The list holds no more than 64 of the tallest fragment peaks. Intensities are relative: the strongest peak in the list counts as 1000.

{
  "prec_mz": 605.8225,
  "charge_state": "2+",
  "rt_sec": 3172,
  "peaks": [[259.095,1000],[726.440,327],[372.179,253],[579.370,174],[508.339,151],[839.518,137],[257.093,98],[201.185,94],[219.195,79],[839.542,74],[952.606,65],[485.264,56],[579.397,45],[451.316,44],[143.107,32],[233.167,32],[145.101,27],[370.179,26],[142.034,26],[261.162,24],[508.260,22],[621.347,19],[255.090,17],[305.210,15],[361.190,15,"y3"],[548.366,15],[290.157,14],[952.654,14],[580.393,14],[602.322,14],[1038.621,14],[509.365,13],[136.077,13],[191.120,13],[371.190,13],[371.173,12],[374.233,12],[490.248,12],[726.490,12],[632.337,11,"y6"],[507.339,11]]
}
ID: [+304.2054]-WSSALEGR picked at isotope +1
Probability correct: 0.45

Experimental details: The sample was sourced from Arachis hypogaea. Experimental condition: run type: fraction series; material: shell; extract: high-pH reversed-phase peptide fraction; itraq channels: mixed treatment conditions. Proteolysis was carried out with trypsin. Mass spectrometer used: TripleTOF 5600.